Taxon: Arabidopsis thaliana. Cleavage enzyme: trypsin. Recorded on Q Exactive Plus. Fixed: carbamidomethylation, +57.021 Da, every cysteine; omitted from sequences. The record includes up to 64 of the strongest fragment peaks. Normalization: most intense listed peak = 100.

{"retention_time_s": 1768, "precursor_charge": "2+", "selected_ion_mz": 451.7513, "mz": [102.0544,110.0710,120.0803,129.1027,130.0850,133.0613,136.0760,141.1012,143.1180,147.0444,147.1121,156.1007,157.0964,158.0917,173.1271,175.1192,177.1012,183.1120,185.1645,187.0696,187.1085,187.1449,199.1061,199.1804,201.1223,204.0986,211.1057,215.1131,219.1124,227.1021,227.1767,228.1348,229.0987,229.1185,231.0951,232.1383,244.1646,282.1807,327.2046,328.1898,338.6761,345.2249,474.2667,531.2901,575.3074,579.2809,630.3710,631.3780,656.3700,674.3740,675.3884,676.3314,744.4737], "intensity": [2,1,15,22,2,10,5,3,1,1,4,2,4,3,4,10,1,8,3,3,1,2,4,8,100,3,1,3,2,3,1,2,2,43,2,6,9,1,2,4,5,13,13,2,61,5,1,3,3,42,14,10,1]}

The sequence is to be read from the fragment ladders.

At charge 2+, a precursor m/z of 451.7513 gives a neutral mass of 901.488 Da.

From the C-terminus, the y series, with water plus one proton (19.018) as its origin:
y1 175.1192: +156.1014 = R
y2 232.1383: +57.0191 = G
y3 345.2249: +113.0866 = L/I
y4 474.2667: +129.0418 = E
y5 575.3074: +101.0407 = T
y6 674.3740: +99.0666 = V
Interval from the last y ion to the full peptide (MH+): 228.12 = perhaps D + L/I, or E + V (order unknown)

The b series goes from the N-terminus, and its starting value is a proton (1.007):
b2 229.1185: +228.1112 = perhaps D + L/I, or E + V, or M + P (order unknown)
b3 328.1898: +99.0713 = V

Sequence with mass gaps: [gap 228.1112]VTELGR. Each L may be isoleucine.

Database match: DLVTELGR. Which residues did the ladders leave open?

The gap of 228.1112 is DL, calculated 228.111.
Its calculated mass is 901.487 Da, and the precursor gives 901.488.

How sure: very high
Fragment ions: 102.0544 is imm(E) | 158.0917 is y1-NH3+ | 175.1192 is y1+ | 201.1223 is a2+ | 211.1057 is b2-H2O+ | 215.1131 is y2-NH3+ | 229.1185 is b2+ | 232.1383 is y2+ | 328.1898 is b3+ | 345.2249 is y3+ | 474.2667 is y4+ | 575.3074 is y5+ | 656.3700 is y6-H2O+ | 674.3740 is y6+